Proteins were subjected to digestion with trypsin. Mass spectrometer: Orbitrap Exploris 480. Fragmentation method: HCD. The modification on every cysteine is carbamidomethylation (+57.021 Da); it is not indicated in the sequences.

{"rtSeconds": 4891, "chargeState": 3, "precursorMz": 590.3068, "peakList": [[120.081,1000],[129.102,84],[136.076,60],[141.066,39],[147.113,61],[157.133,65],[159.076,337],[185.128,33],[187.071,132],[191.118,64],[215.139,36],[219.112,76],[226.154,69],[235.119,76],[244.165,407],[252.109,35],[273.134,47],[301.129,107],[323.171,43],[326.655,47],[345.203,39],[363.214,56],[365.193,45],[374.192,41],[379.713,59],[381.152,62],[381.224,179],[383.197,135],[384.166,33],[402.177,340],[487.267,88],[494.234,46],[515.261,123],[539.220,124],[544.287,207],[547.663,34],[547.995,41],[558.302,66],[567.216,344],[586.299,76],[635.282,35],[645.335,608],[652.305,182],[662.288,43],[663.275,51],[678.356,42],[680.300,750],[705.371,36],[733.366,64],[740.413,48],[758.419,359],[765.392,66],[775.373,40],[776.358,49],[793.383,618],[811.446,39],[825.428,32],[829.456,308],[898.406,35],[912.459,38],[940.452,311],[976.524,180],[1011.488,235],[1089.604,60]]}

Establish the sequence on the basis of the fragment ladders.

Precursor m/z = 590.3068, charge = 3+, neutral mass = 1767.899 Da.

For the y series, read from the C-terminus and start from water plus a proton (19.018):
y1 147.113: +128.095 = K
y2 244.165: +97.052 = P
y3 381.224: +137.059 = H
y4 544.287: +163.063 = Y
y5 645.335: +101.048 = T
y6 758.419: +113.084 = L/I
y7 829.456: +71.037 = A
y8 976.524: +147.068 = F
y9 1089.604: +113.080 = L/I
From the last y ion up to MH+: 679.30 = a gap that this step does not resolve

b series, N-terminal residue first, counted from a proton (1.007):
b(n) 187.071: +186.064 = tentatively W, or A + D, or E + G, order unknown
b(n) 567.216: +380.145 = a gap that this step does not resolve
b(n) 680.300: +113.084 = L/I
b(n) 793.383: +113.083 = L/I
b(n) 940.452: +147.069 = F
b(n) 1011.488: +71.036 = A

The steps fix [gap 186.064][gap 380.145]LLFALTYHPK, where a mass stands for residues that they leave open. Each L may be isoleucine.

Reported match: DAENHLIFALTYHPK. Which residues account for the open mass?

186.064: DA, 186.064 by calculation
380.145: ENH, 380.144 by calculation
Its calculated mass is 1767.894 Da, and the precursor gives 1767.899.

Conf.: 99%
Interpreted peaks:
| m/z | ion |
|---|---|
| 120.08 | imm. F |
| 129.10 | y1-H2O |
| 136.08 | imm. Y |
| 147.11 | y1 |
| 157.13 | int AL-CO |
| 159.08 | a2 |
| 185.13 | int AL |
| 187.07 | b2 |
| 191.12 | y3++ |
| 215.14 | int LT |
| 219.11 | int FA |
| 226.15 | y2-H2O |
| 235.12 | int HP |
| 244.17 | y2 |
| 252.11 | int NH |
| 273.13 | int YH-CO |
| 301.13 | int YH |
| 323.17 | y5++ |
| 363.21 | y3-H2O |
| 365.19 | int NHL |
| 379.71 | y6++ |
| 381.15 | int ENH |
| 381.22 | y3 |
| 384.17 | int TYH-H2O |
| 402.18 | int TYH |
| 494.23 | int ENHL |
| 515.26 | int LTYH |
| 539.22 | a5 |
| 544.29 | y4 |
| 567.22 | b5 |
| 645.34 | y5 |
| 652.31 | a6 |
| 662.29 | b6-H2O |
| 663.28 | b6-NH3 |
| 680.30 | b6 |
| 740.41 | y6-H2O |
| 758.42 | y6 |
| 765.39 | a7 |
| 775.37 | b7-H2O |
| 776.36 | b7-NH3 |
| 793.38 | b7 |
| 811.45 | y7-H2O |
| 829.46 | y7 |
| 912.46 | a8 |
| 940.45 | b8 |
| 976.52 | y8 |
| 1011.49 | b9 |
| 1089.60 | y9 |